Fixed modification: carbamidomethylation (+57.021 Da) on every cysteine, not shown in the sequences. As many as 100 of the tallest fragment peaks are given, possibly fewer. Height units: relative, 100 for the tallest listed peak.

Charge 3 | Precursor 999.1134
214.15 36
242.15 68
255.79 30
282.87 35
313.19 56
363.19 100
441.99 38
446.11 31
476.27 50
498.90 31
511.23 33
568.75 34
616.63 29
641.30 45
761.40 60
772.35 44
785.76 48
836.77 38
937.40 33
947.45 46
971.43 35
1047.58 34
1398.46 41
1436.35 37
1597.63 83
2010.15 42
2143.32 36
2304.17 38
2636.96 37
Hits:
#1 QLAPGMVQQMQSVCTDCNGEGEVISEK, probability 0.90
Formula: C120H199N35O46S4 | Bonds covered: 6 of 26 | Species: Sparus aurata | Residues whose order the peaks leave open: Q1-L2, P4-V13, C14-E20, G21-V23, S25-K27
Ion assignments: y3 (363.19), y14 (1597.63), b2 (242.15), y7 (761.40), b3 (313.19), y4 (476.27), PGMVQQ internal (641.30), a2 (214.15)

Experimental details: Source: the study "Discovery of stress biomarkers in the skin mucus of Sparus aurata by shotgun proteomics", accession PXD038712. The specimen is from Sparus aurata. Recorded for this sample: material: skin mucus; treatment: hypoxia. Protease for the digest: trypsin. The mass spectrometer was Q Exactive.